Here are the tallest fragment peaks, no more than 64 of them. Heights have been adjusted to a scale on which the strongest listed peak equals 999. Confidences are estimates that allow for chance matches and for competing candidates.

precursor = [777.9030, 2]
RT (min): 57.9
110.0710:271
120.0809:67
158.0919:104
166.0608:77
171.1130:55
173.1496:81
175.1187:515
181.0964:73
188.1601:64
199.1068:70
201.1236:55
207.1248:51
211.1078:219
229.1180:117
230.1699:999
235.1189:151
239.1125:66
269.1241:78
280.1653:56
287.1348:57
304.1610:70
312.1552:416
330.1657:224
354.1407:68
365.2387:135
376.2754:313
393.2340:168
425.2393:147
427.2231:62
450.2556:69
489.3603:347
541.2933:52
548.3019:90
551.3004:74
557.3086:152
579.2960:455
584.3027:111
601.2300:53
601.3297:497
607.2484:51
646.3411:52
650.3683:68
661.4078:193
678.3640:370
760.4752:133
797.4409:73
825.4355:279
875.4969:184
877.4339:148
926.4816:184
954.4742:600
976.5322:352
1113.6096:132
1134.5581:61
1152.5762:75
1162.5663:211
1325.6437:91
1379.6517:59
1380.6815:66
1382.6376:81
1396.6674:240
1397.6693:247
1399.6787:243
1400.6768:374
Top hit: (tmt)-YGEVFEPTVER (confidence 99%)
Modified residues: a TMT 6/10/11-plex tag on the N-terminus
Formula: C68[13C]4H108N15[15N]O22
Intensity explained: 54%
Backbone bonds with an ion: 9 of 10
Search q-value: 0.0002
Precursor neutral mass: 1553.791 Da
Peak identities:
230.1699: cleaved tag
954.4742: b6
175.1187: y1
601.3297: y5
579.2960: b3
312.1552: internal-TVE-H2O
678.3640: b4
825.4355: b5
330.1657: internal-TVE
1162.5663: y10
926.4816: a6
393.2340: b1
877.4339: y7
365.2387: a1
584.3027: y5-NH3
158.0919: y1-NH3
1152.5762: b8
551.3004: a3
797.4409: a5
304.1610: y2
450.2556: b2
650.3683: a4
120.0809: imm F
1380.6815: b10
1134.5581: b8-H2O
287.1348: y2-NH3

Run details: Organisms in this study: Homo sapiens and Mus musculus. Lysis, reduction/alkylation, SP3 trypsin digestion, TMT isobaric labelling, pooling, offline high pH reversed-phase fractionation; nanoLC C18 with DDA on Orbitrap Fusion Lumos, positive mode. Recorded for this sample: method: TMT isobaric labelling, high pH reversed-phase fractionation, nanoLC-MS/MS DDA; fraction: fraction 7. The proteins had been digested by trypsin. Fragmentation type: HCD.